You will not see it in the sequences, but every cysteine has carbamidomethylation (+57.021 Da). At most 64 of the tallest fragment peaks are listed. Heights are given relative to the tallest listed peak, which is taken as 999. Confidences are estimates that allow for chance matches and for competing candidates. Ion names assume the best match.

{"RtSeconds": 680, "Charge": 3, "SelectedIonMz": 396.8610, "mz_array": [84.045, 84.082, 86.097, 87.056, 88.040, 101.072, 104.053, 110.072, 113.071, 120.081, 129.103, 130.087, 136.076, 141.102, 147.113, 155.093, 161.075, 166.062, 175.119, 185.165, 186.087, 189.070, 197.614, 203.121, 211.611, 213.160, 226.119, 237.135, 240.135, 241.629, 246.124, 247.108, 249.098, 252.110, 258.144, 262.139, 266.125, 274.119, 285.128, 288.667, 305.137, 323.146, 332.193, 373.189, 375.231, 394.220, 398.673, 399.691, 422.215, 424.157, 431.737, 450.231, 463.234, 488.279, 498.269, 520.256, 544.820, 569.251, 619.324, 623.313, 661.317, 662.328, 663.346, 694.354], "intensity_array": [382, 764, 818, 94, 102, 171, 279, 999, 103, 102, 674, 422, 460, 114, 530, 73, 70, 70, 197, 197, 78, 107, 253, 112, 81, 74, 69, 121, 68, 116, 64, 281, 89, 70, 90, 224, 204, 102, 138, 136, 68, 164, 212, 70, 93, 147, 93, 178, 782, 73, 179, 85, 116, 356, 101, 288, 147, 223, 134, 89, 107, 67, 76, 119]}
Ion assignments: y1+ +K = 147.113; y2+ +D = 262.139; y6+ = 661.317; y7++ +H = 399.691; y1-H2O+ = 129.103; y1-NH3+ = 130.087; b2-H2O+ = 274.119; b3-H2O+ = 373.189; b7-H2O++ = 398.673; a1+ = 101.072; int. HNGD = 424.157; imm. Q-NH3 = 84.045; imm. K-NH3 = 84.082; imm. L/I = 86.097; imm. N = 87.056; imm. D = 88.040; imm. H = 110.072; imm. Y = 136.076
Sequence: QYVHNGDLDK (prob. 95%)
PTMs: none; Chemical formula: C51H77N15O18; Theoretical neutral mass: 1187.5571 Da; Matched intensity: 48%; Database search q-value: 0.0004; Precursor neutral mass: 1187.561 Da

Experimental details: Proteolysis: trypsin. The fragments were produced by HCD.